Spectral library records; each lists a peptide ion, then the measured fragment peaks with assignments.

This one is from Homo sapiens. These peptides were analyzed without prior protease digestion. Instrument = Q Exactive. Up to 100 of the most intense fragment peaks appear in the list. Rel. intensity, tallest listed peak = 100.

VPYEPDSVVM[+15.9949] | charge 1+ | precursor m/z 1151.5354
126.053 7
138.055 43
144.064 3
152.057 8
155.647 3
168.065 27
186.076 12
204.087 47
210.949 3
253.637 3
256.083 5
265.122 4 y2
274.093 20
292.103 7
366.139 42
390.167 5 int. PYE
489.233 11 b4
498.255 10 int. PDSVV
503.670 4
597.320 7
598.759 5
609.289 4
663.301 96 y6
701.312 19 b6
788.346 19 b7
792.348 11 y7
818.263 5
859.418 6 a8
869.402 19 b8-H2O
887.413 100 b8
955.406 9 y8
968.469 9 b9-H2O
986.483 87 b9
987.473 13
1029.614 6
1044.182 6
1052.458 18 y9
1077.505 12
1078.495 9
1079.510 10
1087.532 94 parent-CH4SO
1127.583 38
1129.546 10
1130.517 8
1133.516 38 parent-H2O
1176.435 9
1194.584 9
Match confidence: 99%

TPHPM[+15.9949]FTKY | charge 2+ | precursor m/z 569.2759
120.079 8 imm. F
123.372 2
123.380 3
129.102 100
129.745 2
136.076 34 imm. Y
138.066 4
143.118 2
153.102 2
154.292 3
165.055 9
168.049 2
171.113 11 a2
174.257 2
181.097 5 b2-H2O
182.081 24 y1
191.372 3
199.108 10 b2
207.128 3
212.140 3
213.087 10
217.135 5
226.155 3
230.150 12
235.119 28
245.096 7
259.075 4
274.130 7
277.086 9
292.144 3
300.147 5
310.177 16 y2
318.155 16 b3-H2O
331.096 15
336.168 32 b3
338.681 3
345.145 3
364.144 4
370.680 3
392.163 5 int. PM[+15.9949]F
396.157 3 int. M[+15.9949]FT
401.691 5 y6++
411.216 7
432.245 4
461.711 4 y7-NH3++
467.161 4
472.731 4
475.203 4
486.204 4
486.289 7
493.211 6 int. PM[+15.9949]FT
493.477 9
493.553 4
504.731 4
515.262 5
517.273 6
528.268 7
529.222 5 int. HPM[+15.9949]F
548.261 4
551.260 5
557.308 8
558.296 6 y4
560.273 7 parent-H2O++
566.271 6
580.258 4 b5
594.246 9
602.274 5
612.263 10
621.304 8 int. PM[+15.9949]FTK
630.270 21
639.318 5
645.374 9
676.355 8
700.335 4
705.330 6 y5
720.354 5
727.323 11 b6
738.382 36 y6-CH4SO
740.360 7
758.363 7
764.356 9
766.348 6
776.383 21
784.354 10
800.375 5 a7
802.377 63 y6
810.355 22 b7-H2O
828.372 23 b7
847.390 8
857.427 23
875.438 43 y7-CH4SO
892.468 8 b8-CH4SO
911.399 12
921.424 22 y7-H2O
939.434 81 y7
944.451 9
956.465 6 b8
1008.444 11
1037.488 9
1072.548 30
Match confidence: 99%